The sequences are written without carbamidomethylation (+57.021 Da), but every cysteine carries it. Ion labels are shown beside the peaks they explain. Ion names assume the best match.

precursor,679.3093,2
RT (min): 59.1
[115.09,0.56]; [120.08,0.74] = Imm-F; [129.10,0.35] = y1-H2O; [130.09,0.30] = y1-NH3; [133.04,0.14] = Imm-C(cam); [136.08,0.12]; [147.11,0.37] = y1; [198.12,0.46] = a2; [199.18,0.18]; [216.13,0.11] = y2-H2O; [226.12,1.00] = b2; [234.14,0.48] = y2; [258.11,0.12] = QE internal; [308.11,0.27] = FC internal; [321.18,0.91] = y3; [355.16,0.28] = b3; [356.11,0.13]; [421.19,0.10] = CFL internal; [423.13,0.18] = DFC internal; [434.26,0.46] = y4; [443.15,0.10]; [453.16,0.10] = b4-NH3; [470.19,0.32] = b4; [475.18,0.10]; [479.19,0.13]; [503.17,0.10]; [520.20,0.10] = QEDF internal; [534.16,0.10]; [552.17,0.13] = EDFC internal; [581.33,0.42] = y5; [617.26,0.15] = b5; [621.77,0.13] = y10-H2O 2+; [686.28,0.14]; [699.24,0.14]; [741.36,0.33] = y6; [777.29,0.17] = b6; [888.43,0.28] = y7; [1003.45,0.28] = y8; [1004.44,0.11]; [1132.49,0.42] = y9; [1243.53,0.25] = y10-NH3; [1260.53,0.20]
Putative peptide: PQEDFCFLSSK (confident)
Modifications: only the fixed ones | Elemental formula: C60H88N14O20S | Calculated mass: 1356.6020 Da | Matched intensity: 82% | Measured neutral mass: 1356.604 Da | Residues whose order the peaks leave open: P1-Q2

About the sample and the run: The sample was sourced from Homo sapiens. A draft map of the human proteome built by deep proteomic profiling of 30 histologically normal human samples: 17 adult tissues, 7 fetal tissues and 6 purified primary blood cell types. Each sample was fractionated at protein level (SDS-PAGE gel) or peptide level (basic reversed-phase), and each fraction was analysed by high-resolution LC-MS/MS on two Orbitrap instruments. Sample details: clinical group: histologically normal; time: adult; material: B cells; extract: basic reversed-phase peptide fractionation; method: basic reversed-phase fractionation, LTQ Orbitrap Elite; fraction: 10. Peptides were generated by digestion with trypsin. The method of fragmentation was HCD.